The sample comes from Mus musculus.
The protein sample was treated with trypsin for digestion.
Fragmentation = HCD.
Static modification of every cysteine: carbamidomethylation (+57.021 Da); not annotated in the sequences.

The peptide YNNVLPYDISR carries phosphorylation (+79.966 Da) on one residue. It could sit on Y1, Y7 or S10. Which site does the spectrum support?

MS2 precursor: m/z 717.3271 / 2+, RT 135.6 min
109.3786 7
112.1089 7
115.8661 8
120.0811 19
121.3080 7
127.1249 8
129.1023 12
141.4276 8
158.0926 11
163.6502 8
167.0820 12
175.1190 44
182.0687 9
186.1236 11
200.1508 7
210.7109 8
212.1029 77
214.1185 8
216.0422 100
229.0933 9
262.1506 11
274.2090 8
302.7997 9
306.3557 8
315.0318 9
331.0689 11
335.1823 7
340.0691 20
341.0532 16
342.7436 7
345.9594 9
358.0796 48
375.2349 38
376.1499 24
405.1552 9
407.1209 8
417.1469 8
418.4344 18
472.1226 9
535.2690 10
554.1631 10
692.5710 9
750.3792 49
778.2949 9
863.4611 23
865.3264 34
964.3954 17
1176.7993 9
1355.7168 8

Y1, not Y7, is consistent with b2 at 358.0796, y6 at 750.3792 and y7 at 863.4611. With the modification on Y1 there is a fit to b2 at 358.0796, y3 at 375.2349 and y6 at 750.3792; with it on S10 there is not. The modification is assigned to Y1: Y(+79.97)NNVLPYDISR.

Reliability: 98%
What each peak is: 158.0926 = y1-NH3; 175.1190 = y1; 186.1236 = internal NV-CO; 214.1185 = internal NV; 216.0422 = a1; 229.0933 = internal NN; 262.1506 = y2; 340.0691 = b2-H2O; 341.0532 = b2-NH3; 358.0796 = b2; 375.2349 = y3; 376.1499 = internal PYD; 472.1226 = b3; 554.1631 = b4-NH3; 750.3792 = y6; 863.4611 = y7